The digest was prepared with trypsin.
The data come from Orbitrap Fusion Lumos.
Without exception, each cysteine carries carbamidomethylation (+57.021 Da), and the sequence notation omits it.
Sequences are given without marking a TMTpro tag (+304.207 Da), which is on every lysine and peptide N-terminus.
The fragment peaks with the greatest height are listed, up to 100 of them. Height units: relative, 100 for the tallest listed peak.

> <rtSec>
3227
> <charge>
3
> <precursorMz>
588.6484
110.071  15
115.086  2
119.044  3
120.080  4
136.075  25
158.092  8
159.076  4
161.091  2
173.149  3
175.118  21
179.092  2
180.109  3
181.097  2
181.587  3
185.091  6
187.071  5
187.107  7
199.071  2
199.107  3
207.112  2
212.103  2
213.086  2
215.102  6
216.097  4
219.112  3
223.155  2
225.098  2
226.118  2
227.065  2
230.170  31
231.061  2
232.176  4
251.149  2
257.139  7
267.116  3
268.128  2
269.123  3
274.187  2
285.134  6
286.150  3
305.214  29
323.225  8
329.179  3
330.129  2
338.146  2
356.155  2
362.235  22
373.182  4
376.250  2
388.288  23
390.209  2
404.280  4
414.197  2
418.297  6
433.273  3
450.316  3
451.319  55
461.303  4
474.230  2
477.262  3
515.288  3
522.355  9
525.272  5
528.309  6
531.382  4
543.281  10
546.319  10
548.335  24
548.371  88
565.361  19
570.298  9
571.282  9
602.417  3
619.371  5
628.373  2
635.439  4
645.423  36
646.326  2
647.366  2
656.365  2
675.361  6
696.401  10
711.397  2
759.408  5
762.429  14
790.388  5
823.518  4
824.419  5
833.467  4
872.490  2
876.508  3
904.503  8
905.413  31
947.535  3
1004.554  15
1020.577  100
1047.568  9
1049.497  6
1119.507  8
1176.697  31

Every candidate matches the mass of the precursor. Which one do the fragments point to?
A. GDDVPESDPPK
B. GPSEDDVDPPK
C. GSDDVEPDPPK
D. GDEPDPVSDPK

(B)

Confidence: 0.99
What each peak is:
whole tag 305.214
internal DDV 330.129
b_1+ 362.235
y_1+ 451.319
b_3-H2O+ 528.309
b_3+ 546.319
y_2+ 548.371
y_3+ 645.423
a_4+ 647.366
b_4+ 675.361
b_5+ 790.388
b_6+ 905.413
b_8+ 1119.507